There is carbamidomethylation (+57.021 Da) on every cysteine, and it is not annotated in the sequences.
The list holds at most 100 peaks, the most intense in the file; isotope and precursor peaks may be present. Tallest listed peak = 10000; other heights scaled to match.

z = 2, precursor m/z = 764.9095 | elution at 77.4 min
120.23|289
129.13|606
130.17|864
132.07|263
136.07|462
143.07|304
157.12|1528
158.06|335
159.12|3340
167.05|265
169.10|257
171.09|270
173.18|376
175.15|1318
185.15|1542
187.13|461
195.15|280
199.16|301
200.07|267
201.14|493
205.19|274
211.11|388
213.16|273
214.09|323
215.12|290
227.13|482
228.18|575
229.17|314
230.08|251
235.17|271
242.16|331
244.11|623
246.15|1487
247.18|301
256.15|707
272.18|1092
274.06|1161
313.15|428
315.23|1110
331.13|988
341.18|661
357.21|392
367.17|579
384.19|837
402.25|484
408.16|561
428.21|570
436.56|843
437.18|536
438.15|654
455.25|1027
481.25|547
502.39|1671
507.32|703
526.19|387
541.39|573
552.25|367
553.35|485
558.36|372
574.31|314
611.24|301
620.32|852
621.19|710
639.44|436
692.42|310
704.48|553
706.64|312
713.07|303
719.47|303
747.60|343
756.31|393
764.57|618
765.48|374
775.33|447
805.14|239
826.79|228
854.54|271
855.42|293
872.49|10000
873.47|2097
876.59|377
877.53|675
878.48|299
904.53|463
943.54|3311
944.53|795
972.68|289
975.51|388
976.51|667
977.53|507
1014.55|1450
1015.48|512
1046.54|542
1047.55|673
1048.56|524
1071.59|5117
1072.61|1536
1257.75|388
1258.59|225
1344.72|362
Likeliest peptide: ALSWGAAPASDTLLR (confidence 99%)
Chemical formula: C68H109N19O21
Mass error: -0.1 ppm
Peak identities: a2 or y1-H2O (157.12) | imm W (159.12) | b2-H2O (167.05) | y1 (175.15) | b2 (185.15) | a3 (244.11) | b3 (272.18) | y3-NH3 (384.19) | y4 (502.39) | a6 (558.36) | y12-H2O++ (620.32) | b7-H2O (639.44) | y6 (704.48) | y8-H2O (854.54) | y8 (872.49) | y8 isotope (873.47) | y9 (943.54) | y9 isotope (944.53) | y10 (1014.55) | y10 isotope (1015.48) | y11 (1071.59) | y11 isotope (1072.61) | y12 (1257.75) | y12 isotope (1258.59) | y13 (1344.72)

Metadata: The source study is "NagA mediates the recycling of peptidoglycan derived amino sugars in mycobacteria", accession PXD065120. This one is from Mycolicibacterium smegmatis. Recorded for this sample: material: whole cells; medium: Middlebrook 7H9; time: mid-exponential phase (OD600 0.8); genotype: nagA deletion mutant. The peptides come from proteins digested with trypsin. Spectra were acquired on Orbitrap Fusion. Fragments were measured at unit resolution, so match them within 0.5 m/z.